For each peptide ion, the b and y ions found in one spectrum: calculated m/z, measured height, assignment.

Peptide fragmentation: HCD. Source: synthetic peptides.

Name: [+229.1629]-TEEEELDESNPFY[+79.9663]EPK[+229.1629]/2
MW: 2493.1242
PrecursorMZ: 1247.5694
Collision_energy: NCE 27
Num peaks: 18
331.2179 7 b1
376.2757 14 y1
460.2605 10 b2
473.3285 100 y2
589.3031 8 b3
602.3711 24 y3
718.3456 13 b4
847.3882 12 b5
960.4724 21 b6
1075.4993 40 b7
1089.5220 46 y6
1204.5419 23 b8
1290.5969 16 y8
1291.5739 15 b9
1405.6168 28 b10
1419.6395 16 y9
1534.6664 11 y10
1649.7380 5 b12

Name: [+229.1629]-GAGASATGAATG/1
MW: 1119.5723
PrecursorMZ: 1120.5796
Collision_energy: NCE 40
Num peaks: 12
177.0870 3 y2
248.1241 1 y3
287.1917 50 b1
358.2288 45 b2
415.2502 78 b3
486.2874 88 b4
573.3194 100 b5
644.3565 41 b6
745.4042 22 b7
802.4257 38 b8
873.4628 16 b9
944.4999 3 b10

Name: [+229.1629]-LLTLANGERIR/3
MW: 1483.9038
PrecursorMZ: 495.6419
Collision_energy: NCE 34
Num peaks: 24
175.1190 72 y1
222.6557 46 y3²⁺
287.1770 3 y4²⁺
288.2030 16 y2
315.6877 13 y5²⁺
343.2543 24 b1
372.7092 15 y6²⁺
408.2278 11 y7²⁺
444.3041 6 y3
456.3383 35 b2
464.7698 9 y8²⁺
515.2936 17 y9²⁺
557.3860 100 b3
571.8356 41 y10²⁺
599.3613 53 b9²⁺
630.3682 8 y5
655.9033 26 b10²⁺
670.4701 47 b4
741.5072 21 b5
744.4111 8 y6
815.4482 7 y7
855.5501 2 b6
928.5323 2 y8
1041.6141 4 b8

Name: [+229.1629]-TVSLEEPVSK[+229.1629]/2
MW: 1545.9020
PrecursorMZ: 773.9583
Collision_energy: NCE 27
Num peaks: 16
331.2179 34 b1
376.2757 22 y1
430.2863 48 b2
463.3078 29 y2
517.3184 31 b3
630.4024 27 b4
659.4290 100 y4
759.4450 48 b5
788.4716 34 y5
888.4876 79 b6
917.5141 25 y6
1030.5981 13 y7
1084.6088 11 b8
1117.6302 25 y8
1171.6407 7 b9
1216.6986 9 y9

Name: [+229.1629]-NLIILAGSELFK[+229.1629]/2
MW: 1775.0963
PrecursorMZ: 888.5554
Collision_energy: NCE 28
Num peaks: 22
344.2131 26 b1
376.2757 48 y1
457.2972 56 b2
523.3442 26 y2
570.3813 100 b3
636.4282 23 y3
683.4653 72 b4
765.4708 10 y4
796.5494 53 b5
852.5028 14 y5
867.5865 57 b6
909.5243 60 y6
924.6080 10 b7
980.5614 40 y7
1011.6400 6 b8
1093.6455 30 y8
1140.6826 8 b9
1206.7295 28 y9
1253.7666 6 b10
1319.8136 11 y10
1400.8351 4 b11
1432.8977 3 y11

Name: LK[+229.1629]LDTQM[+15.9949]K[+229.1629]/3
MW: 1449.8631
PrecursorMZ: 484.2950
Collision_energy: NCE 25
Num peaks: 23
236.1783 2 b2²⁺
262.1592 9 y2²⁺
292.7203 2 b3²⁺
326.1885 28 y3²⁺
350.2338 21 b4²⁺
376.2757 65 y1
376.7123 38 y4²⁺
400.7576 23 b5²⁺
434.2258 7 y5²⁺
464.7869 18 b6²⁺
471.3492 68 b2
490.7679 10 y6²⁺
523.3112 100 y2
538.3046 9 b7²⁺
584.4333 34 b3
651.3697 32 y3
669.3968 6 y7²⁺
699.4603 63 b4
752.4174 16 y4
800.5079 25 b5
867.4443 6 y5
928.5665 6 b6
980.5284 1 y6